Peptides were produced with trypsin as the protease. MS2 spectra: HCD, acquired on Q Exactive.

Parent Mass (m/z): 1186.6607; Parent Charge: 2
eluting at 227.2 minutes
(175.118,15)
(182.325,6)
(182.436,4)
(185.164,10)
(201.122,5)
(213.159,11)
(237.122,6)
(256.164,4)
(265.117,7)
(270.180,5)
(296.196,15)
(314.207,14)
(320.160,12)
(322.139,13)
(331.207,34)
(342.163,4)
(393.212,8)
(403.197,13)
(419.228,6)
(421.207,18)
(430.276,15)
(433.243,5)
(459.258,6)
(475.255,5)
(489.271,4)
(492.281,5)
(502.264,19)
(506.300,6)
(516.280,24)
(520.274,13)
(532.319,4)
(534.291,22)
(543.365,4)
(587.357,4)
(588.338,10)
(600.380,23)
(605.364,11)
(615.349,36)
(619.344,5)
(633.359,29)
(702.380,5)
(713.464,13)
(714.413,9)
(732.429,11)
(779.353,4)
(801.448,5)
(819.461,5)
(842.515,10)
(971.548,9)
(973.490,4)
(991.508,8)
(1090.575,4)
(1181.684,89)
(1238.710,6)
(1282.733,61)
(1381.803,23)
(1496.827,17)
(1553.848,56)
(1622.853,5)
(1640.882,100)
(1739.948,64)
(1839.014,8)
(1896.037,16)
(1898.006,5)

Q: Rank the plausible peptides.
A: LVTYGVVSGDVTPIEEIGLVGVR (confident)

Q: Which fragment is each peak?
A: 1640.882 y16, 1181.684 y11, 1739.948 y17, 1282.733 y12, 1553.848 y15, 615.349 b6-H2O, 331.207 y3, 633.359 b6, 516.280 b5-H2O, 600.380 y6, 1381.803 y13, 534.291 b5, 421.207 int. VTYG, 1496.827 y14, 1896.037 y19, 430.276 y4, 296.196 b3-H2O, 175.118 y1, 314.207 b3, 322.139 int. TYG, 713.464 y7, 320.160 int. YGV, 605.364 a6, 213.159 b2, 732.429 b7, 185.164 a2, 842.515 y8, 714.413 b7-H2O, 971.548 y9, 991.508 b10, 1839.014 y18, 265.117 int. TY, 237.122 int. TY-CO, 459.258 b4-H2O, 419.228 int. YGVV, 270.180 int. GLV, 819.461 b8, 801.448 b8-H2O, 201.122 int. VT, 543.365 y5, 256.164 int. GVV, 1090.575 b11, 973.490 b10-H2O

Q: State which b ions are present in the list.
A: b2, b3, b5, b6, b7, b8, b10 and b11.

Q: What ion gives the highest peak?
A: The identity of the m/z 1640.882 peak is y16: the last 16 residues (SGDVTPIEEIGLVGVR), charge 1+.

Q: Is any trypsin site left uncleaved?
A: Zero missed sites.